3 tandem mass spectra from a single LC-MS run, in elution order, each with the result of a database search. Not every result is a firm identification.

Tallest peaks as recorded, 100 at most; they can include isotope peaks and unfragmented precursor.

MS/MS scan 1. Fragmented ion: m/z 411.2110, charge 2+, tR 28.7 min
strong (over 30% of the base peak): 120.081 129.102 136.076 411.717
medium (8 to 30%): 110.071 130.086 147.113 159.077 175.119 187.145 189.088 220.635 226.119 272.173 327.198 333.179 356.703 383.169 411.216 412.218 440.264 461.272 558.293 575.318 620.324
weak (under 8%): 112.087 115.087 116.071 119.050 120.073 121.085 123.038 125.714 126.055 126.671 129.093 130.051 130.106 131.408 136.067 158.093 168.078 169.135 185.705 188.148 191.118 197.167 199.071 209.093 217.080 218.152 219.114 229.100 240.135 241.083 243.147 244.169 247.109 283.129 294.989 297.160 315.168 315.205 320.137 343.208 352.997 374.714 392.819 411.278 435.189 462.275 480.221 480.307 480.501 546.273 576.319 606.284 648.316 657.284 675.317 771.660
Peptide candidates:
#1 (+27.99)-AFNKGEK (prob. 80%)
What each peak is:
* 120.081 = immonium F
* 121.085 = immonium F isotope
* 129.102 = y1-H2O
* 130.086 = y1-NH3
* 130.106 = y1-H2O isotope
* 147.113 = y1
* 219.114 = a2
* 229.100 = b2-H2O
* 247.109 = b2
* 315.168 = y3-H2O
* 333.179 = y3
* 411.216 = p^2+
* 461.272 = y4
* 462.275 = y4 isotope
* 546.273 = b5
* 558.293 = y5-NH3
* 575.318 = y5
* 576.319 = y5 isotope
* 675.317 = b6

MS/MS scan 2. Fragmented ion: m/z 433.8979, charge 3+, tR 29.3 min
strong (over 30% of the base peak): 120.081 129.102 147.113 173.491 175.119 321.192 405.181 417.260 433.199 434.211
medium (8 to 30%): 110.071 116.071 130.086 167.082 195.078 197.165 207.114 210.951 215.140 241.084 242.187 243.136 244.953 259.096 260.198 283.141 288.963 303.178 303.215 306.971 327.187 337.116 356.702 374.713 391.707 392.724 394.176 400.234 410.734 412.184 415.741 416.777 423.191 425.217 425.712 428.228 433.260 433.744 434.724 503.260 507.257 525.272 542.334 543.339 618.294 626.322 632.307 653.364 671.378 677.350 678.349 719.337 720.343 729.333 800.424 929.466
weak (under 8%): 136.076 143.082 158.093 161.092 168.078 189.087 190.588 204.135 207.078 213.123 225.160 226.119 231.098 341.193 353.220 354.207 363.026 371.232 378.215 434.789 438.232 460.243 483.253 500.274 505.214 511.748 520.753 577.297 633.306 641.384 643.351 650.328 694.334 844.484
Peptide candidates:
#1 KLEEEED(-18.01)GKLK (prob. 85%)
Modifications: dehydration on D7
Calculated mass: 1298.6718 Da
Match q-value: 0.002
From protein: DNA topoisomerase 1 (TOP1, P11387)
What each peak is:
* 129.102 = y1-H2O
* 130.086 = y1-NH3
* 147.113 = y1
* 225.160 = b2-NH3
* 242.187 = b2
* 260.198 = y2
* 327.187 = y6-H2O^2+
* 353.220 = b3-H2O
* 354.207 = b3-NH3
* 371.232 = b3
* 391.707 = y7-H2O^2+
* 428.228 = p-NH3^3+
* 483.253 = b4-NH3
* 500.274 = b4
* 511.748 = b9-H2O^2+
* 520.753 = b9^2+
* 542.334 = y5
* 543.339 = y5 isotope
* 577.297 = b10^2+
* 653.364 = y6-H2O
* 671.378 = y6
* 800.424 = y7
* 929.466 = y8

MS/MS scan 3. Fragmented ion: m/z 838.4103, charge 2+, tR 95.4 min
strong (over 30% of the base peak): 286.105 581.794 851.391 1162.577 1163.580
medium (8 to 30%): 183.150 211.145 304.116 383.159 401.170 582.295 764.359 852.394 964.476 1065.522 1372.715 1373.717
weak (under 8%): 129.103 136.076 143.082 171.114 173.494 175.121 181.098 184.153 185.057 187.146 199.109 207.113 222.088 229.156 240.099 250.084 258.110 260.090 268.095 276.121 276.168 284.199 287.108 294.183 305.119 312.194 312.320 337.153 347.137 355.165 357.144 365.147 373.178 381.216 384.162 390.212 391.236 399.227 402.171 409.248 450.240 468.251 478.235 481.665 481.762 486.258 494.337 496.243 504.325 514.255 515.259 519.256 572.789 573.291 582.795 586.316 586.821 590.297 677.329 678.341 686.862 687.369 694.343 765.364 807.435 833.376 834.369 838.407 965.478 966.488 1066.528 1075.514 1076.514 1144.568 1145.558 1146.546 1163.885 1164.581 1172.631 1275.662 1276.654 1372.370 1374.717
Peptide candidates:
#1 (+27.99)-SSTPLPTISSSAENTR (prob. 75%)
#2 S(+27.99)STPLPTISSSAENTR (prob. 5%)
#3 SS(+27.99)TPLPTISSSAENTR (prob. 5%)
The peaks do not settle the modification site.
From protein: Lamina-associated polypeptide 2, isoform alpha (TMPO, P42166)
What each peak is, assuming the first:
* 171.114 = TP-CO internal
* 175.121 = y1
* 181.098 = TP-H2O internal
* 183.150 = PL-CO internal
* 184.153 = PL-CO internal isotope
* 185.057 = b2-H2O
* 199.109 = TP internal
* 211.145 = PL internal
* 276.121 = a3
* 276.168 = y2
* 286.105 = b3-H2O
* 287.108 = b3-H2O isotope
* 294.183 = TPL-H2O internal
* 304.116 = b3
* 305.119 = b3 isotope
* 312.194 = TPL internal
* 383.159 = b4-H2O
* 384.162 = b4-H2O isotope
* 390.212 = y3
* 399.227 = STPL internal
* 401.170 = b4
* 402.171 = b4 isotope
* 409.248 = TPLP internal
* 486.258 = a5
* 496.243 = b5-H2O
* 514.255 = b5
* 515.259 = b5 isotope
* 519.256 = y4
* 572.789 = y11-H2O^2+
* 573.291 = PTISSS internal
* 581.794 = y11^2+
* 582.295 = y11^2+ isotope
* 582.795 = y11^2+ 2nd isotope
* 590.297 = y5
* 677.329 = y6
* 686.862 = y13^2+
* 687.369 = y13^2+ isotope
* 694.343 = b7-H2O
* 764.359 = y7
* 765.364 = y7 isotope
* 807.435 = b8-H2O
* 833.376 = y8-H2O
* 834.369 = y8-NH3
* 851.391 = y8
* 852.394 = y8 isotope
* 964.476 = y9
* 965.478 = y9 isotope
* 966.488 = y9 2nd isotope
* 1065.522 = y10
* 1066.528 = y10 isotope
* 1144.568 = y11-H2O
* 1162.577 = y11
* 1163.580 = y11 isotope
* 1164.581 = y11 2nd isotope
* 1275.662 = y12
* 1372.715 = y13
* 1373.717 = y13 isotope
* 1374.717 = y13 2nd isotope

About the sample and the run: This sample is of Homo sapiens origin. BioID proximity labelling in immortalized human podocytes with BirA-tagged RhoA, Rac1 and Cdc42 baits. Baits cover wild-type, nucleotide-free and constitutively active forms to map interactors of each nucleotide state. Experimental condition: material: immortalized podocytes, streptavidin pulldown; treatment: BioID bait Rac1; genotype: wild type. Digest: trypsin. Spectra from Orbitrap Fusion.